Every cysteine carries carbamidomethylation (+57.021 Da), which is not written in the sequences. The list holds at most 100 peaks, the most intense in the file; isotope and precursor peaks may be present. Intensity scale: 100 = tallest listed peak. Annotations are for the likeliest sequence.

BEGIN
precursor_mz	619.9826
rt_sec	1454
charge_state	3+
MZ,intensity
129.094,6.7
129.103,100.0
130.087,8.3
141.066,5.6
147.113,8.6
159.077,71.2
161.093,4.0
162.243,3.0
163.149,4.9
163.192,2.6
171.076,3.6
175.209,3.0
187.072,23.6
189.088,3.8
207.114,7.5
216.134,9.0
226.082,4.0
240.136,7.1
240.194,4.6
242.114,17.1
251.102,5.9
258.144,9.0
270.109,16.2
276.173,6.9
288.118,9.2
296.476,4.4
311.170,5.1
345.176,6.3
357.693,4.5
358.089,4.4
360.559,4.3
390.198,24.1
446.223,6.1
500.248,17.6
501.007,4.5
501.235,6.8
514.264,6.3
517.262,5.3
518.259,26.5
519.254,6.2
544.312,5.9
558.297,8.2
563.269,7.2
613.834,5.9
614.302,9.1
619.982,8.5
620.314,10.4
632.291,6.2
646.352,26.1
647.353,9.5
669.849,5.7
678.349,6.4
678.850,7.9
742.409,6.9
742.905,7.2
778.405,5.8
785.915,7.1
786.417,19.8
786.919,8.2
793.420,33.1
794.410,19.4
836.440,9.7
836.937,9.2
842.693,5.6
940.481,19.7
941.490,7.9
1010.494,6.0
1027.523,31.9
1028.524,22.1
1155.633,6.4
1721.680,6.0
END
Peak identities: 147.11 is y1, 390.20 is y3, 518.26 is y4, 646.35 is y5, 793.42 is y6, 940.48 is y7, 1027.52 is y8, 514.26 is y8^2, 1155.63 is y9, 613.83 is y10^2, 678.35 is y11^2, 742.41 is y12^2, 785.92 is y13^2, 836.44 is y14^2, 187.07 is b2, 288.12 is b3, 632.29 is b6, 129.10 is y1-H2O, 130.09 is y1-NH3, 258.14 is y2-H2O, 500.25 is y4-H2O, 501.24 is y4-NH3, 1010.49 is y8-NH3, 270.11 is b3-H2O, 159.08 is a2, 614.30 is p-NH3^3, 619.98 is p^3, 161.09 is TS-CO internal, 171.08 is TS-H2O internal, 189.09 is TS internal, 216.13 is SK internal, 276.17 is FK internal, 345.18 is SKE internal, 446.22 is TSKE internal, 620.31 is p^3+i, 647.35 is y5+i, 678.85 is y11^2+i, 742.91 is y12^2+i, 836.94 is y14^2+i, 941.49 is y7+i, 1028.52 is y8+i
Call: DATSKEAKSFFKQNEK
Posterior probability: 99%
Molecular formula: C81H128N22O28
Calculated mass: 1856.9268 Da
Precursor error: -0.5 ppm
Explained intensity: 75%
Bonds covered: 13 of 15
From protein: Craniofacial development protein 1 (CFDP1, Q9UEE9)
Observed mass: 1856.926 Da

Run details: Organism: Homo sapiens. Recorded for this sample: method: Asp-N digestion; ptm analysed: phosphorylation. Method used for fragmentation: HCD.